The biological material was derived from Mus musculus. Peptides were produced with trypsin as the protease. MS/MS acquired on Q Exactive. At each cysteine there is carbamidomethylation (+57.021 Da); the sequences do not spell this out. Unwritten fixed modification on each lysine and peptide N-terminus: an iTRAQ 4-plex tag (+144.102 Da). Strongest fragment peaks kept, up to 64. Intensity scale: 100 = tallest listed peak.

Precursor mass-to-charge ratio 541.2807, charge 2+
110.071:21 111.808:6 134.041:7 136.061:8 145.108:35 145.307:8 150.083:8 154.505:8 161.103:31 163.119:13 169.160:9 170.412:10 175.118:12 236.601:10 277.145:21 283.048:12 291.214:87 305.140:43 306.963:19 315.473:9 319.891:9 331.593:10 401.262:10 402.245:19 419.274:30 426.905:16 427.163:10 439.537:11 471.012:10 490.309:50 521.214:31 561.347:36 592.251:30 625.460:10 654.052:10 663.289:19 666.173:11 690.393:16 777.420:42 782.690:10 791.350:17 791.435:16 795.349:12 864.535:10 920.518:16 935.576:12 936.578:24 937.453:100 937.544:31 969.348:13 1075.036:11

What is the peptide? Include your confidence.
CSEAAQK
Posterior probability: 99%

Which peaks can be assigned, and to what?
291.214 y1+; 490.309 y3+; 305.140 b1+; 777.420 y6+; 561.347 y4+; 145.108 intact tag; 521.214 b3+; 419.274 y2+; 592.251 b4+; 277.145 a1+; 663.289 b5+; 402.245 y2-NH3+; 791.350 b6+; 690.393 y5+; 401.262 y2-H2O+

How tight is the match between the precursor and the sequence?
A theoretical m/z of 541.2811 puts the error at -0.8 ppm.

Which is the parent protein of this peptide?
Ribulose-phosphate 3-epimerase (Rpe, Q8VEE0), residues 217 to 223; it is shared, with other genes numbering 1.

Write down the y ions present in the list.
y1, y2, y3, y4, y5 and y6.

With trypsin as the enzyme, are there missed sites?
No site was missed.